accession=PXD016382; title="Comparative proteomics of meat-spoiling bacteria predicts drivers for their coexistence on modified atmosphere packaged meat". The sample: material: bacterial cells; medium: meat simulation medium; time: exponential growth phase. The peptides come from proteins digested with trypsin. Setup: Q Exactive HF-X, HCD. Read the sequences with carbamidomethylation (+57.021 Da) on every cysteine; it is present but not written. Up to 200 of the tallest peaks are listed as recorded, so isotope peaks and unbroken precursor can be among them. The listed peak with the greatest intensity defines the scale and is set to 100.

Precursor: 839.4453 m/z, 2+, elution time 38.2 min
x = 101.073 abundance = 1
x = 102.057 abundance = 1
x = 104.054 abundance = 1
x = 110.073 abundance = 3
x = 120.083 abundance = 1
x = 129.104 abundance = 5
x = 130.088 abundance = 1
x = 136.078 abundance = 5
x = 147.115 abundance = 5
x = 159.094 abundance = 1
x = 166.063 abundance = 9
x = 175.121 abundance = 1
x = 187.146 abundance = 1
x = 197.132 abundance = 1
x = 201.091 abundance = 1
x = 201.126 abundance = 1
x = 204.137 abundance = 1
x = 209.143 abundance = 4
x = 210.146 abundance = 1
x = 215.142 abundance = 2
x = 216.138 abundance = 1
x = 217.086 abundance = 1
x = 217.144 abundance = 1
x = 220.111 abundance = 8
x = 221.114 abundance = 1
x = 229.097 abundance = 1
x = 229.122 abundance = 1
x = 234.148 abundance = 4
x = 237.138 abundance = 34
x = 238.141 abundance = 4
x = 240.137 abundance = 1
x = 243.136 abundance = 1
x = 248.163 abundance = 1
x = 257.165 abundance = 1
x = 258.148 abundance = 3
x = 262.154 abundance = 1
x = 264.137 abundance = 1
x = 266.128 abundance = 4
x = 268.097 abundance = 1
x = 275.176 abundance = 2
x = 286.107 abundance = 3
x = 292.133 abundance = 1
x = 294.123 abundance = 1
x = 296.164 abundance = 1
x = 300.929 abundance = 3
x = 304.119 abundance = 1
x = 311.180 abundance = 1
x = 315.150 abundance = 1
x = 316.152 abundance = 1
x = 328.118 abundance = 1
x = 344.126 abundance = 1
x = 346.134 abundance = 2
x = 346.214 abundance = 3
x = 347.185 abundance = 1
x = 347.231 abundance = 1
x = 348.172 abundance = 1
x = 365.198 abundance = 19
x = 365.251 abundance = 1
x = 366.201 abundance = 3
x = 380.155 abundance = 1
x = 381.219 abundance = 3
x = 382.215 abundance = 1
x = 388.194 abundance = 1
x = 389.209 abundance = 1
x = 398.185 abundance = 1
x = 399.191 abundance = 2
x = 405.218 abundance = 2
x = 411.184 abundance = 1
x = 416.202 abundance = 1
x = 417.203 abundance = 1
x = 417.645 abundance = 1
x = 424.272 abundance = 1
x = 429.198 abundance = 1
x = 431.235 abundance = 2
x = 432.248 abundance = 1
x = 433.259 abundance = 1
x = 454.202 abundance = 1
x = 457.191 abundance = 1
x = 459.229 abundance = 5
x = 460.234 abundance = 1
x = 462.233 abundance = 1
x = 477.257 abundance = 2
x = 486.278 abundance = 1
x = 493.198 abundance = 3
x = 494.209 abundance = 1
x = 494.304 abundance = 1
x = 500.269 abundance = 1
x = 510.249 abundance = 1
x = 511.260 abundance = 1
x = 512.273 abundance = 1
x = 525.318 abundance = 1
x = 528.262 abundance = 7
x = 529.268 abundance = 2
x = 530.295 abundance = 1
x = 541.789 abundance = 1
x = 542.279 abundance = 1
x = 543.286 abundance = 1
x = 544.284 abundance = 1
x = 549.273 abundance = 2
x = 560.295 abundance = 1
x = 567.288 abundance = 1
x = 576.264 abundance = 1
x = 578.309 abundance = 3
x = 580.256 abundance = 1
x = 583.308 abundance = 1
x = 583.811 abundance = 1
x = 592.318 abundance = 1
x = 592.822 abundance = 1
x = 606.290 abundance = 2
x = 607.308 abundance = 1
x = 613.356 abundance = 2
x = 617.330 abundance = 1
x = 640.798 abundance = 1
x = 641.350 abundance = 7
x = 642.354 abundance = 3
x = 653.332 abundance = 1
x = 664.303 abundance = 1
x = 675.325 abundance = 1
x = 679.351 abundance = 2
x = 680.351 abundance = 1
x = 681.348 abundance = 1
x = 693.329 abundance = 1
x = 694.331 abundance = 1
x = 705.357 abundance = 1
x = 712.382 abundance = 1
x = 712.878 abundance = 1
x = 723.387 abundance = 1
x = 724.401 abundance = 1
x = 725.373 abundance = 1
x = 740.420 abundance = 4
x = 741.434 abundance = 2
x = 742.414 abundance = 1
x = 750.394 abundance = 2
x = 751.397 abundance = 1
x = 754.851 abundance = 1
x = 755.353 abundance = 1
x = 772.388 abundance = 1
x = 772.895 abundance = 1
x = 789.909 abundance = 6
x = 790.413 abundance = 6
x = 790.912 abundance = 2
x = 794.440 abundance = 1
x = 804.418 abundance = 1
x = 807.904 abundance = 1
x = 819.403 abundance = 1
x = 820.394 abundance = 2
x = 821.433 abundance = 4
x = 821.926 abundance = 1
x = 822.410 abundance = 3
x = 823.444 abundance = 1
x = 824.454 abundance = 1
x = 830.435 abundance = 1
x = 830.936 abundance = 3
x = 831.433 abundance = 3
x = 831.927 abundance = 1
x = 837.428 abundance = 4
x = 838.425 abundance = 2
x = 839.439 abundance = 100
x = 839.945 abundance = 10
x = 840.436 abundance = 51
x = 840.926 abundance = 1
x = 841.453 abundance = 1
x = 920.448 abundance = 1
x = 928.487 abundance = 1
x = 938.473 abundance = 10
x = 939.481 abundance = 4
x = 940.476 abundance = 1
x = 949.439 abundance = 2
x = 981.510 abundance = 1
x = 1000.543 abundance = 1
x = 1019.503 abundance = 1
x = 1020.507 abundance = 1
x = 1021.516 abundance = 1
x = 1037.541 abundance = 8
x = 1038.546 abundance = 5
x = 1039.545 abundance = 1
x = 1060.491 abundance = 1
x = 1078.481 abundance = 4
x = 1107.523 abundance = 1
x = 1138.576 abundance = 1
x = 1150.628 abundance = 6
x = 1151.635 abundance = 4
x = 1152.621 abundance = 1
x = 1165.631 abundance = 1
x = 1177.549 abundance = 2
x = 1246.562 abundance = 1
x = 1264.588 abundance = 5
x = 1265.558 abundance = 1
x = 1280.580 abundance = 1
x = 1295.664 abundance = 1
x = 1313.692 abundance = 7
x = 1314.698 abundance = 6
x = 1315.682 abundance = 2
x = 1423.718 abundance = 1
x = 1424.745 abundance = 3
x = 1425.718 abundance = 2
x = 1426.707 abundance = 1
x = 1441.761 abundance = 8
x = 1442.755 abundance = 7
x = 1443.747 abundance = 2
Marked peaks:
* 147.115 = y1 +K
* 275.176 = y2 +Q
* 346.214 = y3 +A
* 477.257 = y4 +M
* 578.309 = y5 +T
* 679.351 = y6 +T
* 750.394 = y7 +A
* 837.428 = y8 +S
* 938.473 = y9 +T
* 1037.541 = y10 +V
* 1150.628 = y11 +L
* 1313.692 = y12 +Y
* 1441.761 = y13 +Q
* 789.909 = y14^2 +H
* 237.138 = b2 +VH
* 365.198 = b3 +Q
* 528.262 = b4 +Y
* 641.350 = b5 +L
* 740.420 = b6 +V
* 928.487 = b8 +TS
* 500.269 = b9^2 +A
* 129.104 = y1-H2O
* 130.088 = y1-NH3
* 257.165 = y2-H2O
* 258.148 = y2-NH3
* 560.295 = y5-H2O
* 819.403 = y8-H2O
* 820.394 = y8-NH3
* 920.448 = y9-H2O
* 1295.664 = y12-H2O
* 1424.745 = y13-NH3
* 712.382 = y13-H2O^2
* 347.185 = b3-H2O
* 348.172 = b3-NH3
* 510.249 = b4-H2O
* 723.387 = b6-NH3
* 823.444 = b7-H2O
* 541.789 = b10-H2O^2
* 542.279 = b10-NH3^2
* 592.318 = b11-H2O^2
* 209.143 = a2
* 613.356 = a5
* 830.435 = precursor-H2O^2
* 830.936 = precursor-NH3^2
* 201.126 = int VT
* 264.137 = int QY-CO
* 266.128 = int HQ
* 292.133 = int QY
* 405.218 = int QYL
* 101.073 = immonium Q
* 104.054 = immonium M
* 110.073 = immonium H
* 136.078 = immonium Y
* 210.146 = a2 iso1
* 238.141 = b2 iso1
* 366.201 = b3 iso1
* 529.268 = b4 iso1
* 592.822 = b11-H2O^2 iso1
* 642.354 = b5 iso1
* 680.351 = y6 iso1
* 681.348 = y6 iso2
* 712.878 = y13-H2O^2 iso1
* 751.397 = y7 iso1
* 790.413 = y14^2 iso1
* 790.912 = y14^2 iso2
* 824.454 = b7-H2O iso1
* 831.433 = precursor-NH3^2 iso1
* 831.927 = precursor-NH3^2 iso2
* 838.425 = y8 iso1
* 939.481 = y9 iso1
* 940.476 = y9 iso2
* 1038.546 = y10 iso1
* 1039.545 = y10 iso2
* 1151.635 = y11 iso1
* 1314.698 = y12 iso1
* 1442.755 = y13 iso1
* 1443.747 = y13 iso2
What it could be:
#1 VHQYLVTSATTMAQK - 0.99
Mods: none
Elemental formula: C73H120N20O23S
Calculated monoisotopic mass: 1676.8556 Da
Bonds covered: 14 of 14
Precursor neutral mass: 1676.876 Da
Order not fixed by the main ion series: none